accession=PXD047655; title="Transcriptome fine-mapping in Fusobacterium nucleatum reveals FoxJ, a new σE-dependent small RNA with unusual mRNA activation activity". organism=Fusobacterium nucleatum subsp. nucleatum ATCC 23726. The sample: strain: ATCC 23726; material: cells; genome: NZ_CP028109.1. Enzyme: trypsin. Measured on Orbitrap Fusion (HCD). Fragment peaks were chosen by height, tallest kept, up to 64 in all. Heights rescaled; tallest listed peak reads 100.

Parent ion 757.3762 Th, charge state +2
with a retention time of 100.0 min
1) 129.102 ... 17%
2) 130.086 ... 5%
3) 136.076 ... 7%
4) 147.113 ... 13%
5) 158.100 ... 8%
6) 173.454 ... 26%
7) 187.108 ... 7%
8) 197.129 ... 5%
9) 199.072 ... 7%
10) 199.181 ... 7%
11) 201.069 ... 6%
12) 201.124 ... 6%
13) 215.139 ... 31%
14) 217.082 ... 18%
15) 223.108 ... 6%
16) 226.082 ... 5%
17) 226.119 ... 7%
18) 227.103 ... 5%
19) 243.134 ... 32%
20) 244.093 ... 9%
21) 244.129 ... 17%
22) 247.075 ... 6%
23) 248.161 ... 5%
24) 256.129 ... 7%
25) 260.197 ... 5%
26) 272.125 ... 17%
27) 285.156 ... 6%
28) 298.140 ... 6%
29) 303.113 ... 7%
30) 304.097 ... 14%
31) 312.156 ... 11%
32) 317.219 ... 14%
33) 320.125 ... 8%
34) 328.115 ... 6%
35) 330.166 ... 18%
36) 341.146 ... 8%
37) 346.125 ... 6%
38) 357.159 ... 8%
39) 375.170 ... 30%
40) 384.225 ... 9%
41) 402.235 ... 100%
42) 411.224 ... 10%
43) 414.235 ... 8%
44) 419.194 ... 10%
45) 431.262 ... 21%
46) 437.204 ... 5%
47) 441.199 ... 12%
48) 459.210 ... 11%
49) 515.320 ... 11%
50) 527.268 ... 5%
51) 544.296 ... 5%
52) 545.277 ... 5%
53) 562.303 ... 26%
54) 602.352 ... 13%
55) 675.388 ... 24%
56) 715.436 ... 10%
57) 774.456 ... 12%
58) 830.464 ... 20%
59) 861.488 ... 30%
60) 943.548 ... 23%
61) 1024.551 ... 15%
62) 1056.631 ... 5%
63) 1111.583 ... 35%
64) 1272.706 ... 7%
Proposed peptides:
#1 MN[Deamidated]GVSYSVLMNGLK [98%]
Modified residues: deamidation on N2 | Formula: C65H108N16O21S2 | Calculated monoisotopic mass: 1512.7316 Da | Intensity explained: 37% | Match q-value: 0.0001 | Source protein: Large ribosomal subunit protein bL20 (rplT, Q8RGH2) | Protein positions: 70-83 | Taxon: Fusobacterium nucleatum | Neutral mass: 1512.738 Da | Residues the ladder does not order: M1-N2
Peak assignments: y1-H2O 129.102, y1-NH3 130.086, imm. Y 136.076, y1 147.113, internal GVS-H2O 226.119, internal GVS 244.129, b2 247.075, y2 260.197, internal N[Deamidated]GV 272.125, internal NGL 285.156, internal MNG 303.113, b3 304.097, y3 317.219, y4-NH3 414.235, y4 431.262, internal VSYS 437.204, y5-NH3 545.277, y5 562.303, y6 675.388, y7 774.456, y8 861.488, y9 1024.551, y10 1111.583